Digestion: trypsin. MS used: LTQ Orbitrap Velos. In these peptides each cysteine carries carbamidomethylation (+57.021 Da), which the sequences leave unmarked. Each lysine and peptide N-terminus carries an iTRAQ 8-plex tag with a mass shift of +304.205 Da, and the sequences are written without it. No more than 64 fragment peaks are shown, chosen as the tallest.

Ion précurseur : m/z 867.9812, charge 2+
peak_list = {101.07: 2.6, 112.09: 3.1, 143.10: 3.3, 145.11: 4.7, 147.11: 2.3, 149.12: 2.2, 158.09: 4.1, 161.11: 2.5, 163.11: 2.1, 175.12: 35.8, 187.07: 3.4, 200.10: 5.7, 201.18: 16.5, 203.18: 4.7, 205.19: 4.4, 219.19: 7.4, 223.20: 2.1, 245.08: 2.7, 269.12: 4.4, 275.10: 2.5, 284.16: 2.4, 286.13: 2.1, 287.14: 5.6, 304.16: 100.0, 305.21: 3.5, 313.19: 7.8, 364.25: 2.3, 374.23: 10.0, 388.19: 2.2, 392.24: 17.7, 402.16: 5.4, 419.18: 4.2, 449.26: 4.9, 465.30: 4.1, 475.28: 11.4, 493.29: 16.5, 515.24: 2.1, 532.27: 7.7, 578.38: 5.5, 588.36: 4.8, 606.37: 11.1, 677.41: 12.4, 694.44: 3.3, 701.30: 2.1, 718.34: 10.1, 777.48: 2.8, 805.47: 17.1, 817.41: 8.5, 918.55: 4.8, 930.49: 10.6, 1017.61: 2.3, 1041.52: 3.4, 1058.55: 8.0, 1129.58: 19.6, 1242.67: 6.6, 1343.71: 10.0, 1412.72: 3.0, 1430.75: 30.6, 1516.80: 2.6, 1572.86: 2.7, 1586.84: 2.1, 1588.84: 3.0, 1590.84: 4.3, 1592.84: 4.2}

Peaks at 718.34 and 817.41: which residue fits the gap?
Observed 99.07, residue mass 99.07, matched to valine (V).

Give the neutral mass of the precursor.
It is 1733.948 Da, since (m/z − 1.00728) × 2 gives that value.

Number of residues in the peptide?
The peptide is 13 residues long.

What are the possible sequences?
STIAQLVGQ[Deamidated]LDER (98%)

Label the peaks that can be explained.
175.12	y(1)
304.16	y(2)
419.18	y(3)
532.27	y(4)
718.34	y(6)
817.41	y(7)
930.49	y(8)
1058.55	y(9)
1129.58	y(10)
1242.67	y(11)
1343.71	y(12)
392.24	b(1)
493.29	b(2)
606.37	b(3)
677.41	b(4)
805.47	b(5)
918.55	b(6)
1017.61	b(7)
158.09	y(1)-17
287.14	y(2)-17
402.16	y(3)-17
515.24	y(4)-17
701.30	y(6)-17
1041.52	y(9)-17
475.28	b(2)-18
588.36	b(3)-18
364.25	a(1)
465.30	a(2)
578.38	a(3)
777.48	a(5)
187.07	internal GQ[Deamidated]
200.10	internal AQ
313.19	internal IAQ
101.07	Imm-Q
112.09	Imm-R-17

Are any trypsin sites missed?
No site was missed.

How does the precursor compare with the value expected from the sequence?
The theoretical m/z is 867.9806, which gives an error of +0.7 ppm.

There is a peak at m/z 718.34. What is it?
m/z 718.34: y(6), the last 6 residues (GQLDER), charge 1+.